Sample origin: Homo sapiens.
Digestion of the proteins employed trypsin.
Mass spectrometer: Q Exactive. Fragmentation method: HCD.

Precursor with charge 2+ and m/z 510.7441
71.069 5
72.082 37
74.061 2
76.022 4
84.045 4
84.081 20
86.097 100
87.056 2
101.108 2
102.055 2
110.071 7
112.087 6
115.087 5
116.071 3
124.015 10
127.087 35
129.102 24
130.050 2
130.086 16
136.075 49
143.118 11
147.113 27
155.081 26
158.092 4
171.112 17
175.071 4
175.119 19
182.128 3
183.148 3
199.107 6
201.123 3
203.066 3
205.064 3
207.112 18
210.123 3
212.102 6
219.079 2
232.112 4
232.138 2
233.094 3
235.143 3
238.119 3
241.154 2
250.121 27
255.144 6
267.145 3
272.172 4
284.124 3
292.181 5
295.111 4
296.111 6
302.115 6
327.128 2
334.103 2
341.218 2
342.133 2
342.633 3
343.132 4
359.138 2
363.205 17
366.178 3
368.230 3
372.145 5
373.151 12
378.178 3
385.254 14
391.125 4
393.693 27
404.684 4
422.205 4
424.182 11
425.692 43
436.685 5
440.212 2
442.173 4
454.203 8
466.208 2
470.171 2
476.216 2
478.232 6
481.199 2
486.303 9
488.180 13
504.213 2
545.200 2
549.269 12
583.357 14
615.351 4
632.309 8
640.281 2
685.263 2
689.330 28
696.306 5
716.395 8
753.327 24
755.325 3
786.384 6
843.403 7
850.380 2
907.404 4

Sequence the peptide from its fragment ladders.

From precursor m/z 510.7441 and charge 2+, the neutral mass comes to 1019.474 Da.

For the y series, read from the C-terminus and start from water plus a proton (19.018):
y1 147.113: +128.095 = K
y2 250.121: +103.008 = C
y3 363.205: +113.084 = L/I
y4 478.232: +115.027 = D
y5 549.269: +71.037 = A
y6 696.306: +147.037 = M(+15.99)
y7 753.327: +57.021 = G
y8 850.380: +97.053 = P
y9 907.404: +57.024 = G
Gap from the last y ion to MH+: 113.08 = L/I

LGPGM[Oxidation]ADICK matches; calculated mass 1019.478 Da. The steps do not tell L from I, so the letters chosen there are not shown by the ladders.

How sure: firm
Fragment assignments:
y1	147.113
y2	250.121
y3	363.205
y4	478.232
y5	549.269
y6	696.306
y7	753.327
y8	850.380
y8²⁺	425.692
y9	907.404
y9²⁺	454.203
b2	171.112
y1-H2O	129.102
y1-NH3	130.086
y2-H2O	232.112
y2-NH3	233.094
y6-CH4SO	632.309
y7-CH4SO	689.330
y8-CH4SO	786.384
y8-CH4SO²⁺	393.693
y9-CH4SO	843.403
y9-CH4SO²⁺	422.205
a2	143.118
int. GPG	212.102
int. PGM[Oxidation]	302.115
int. GPGM[Oxidation]	359.138
int. PGM[Oxidation]A	373.151
int. GM[Oxidation]AD	391.125
int. PGM[Oxidation]AD	488.180
Imm-K-NH3	84.081
Imm-L/I	86.097
Imm-K	101.108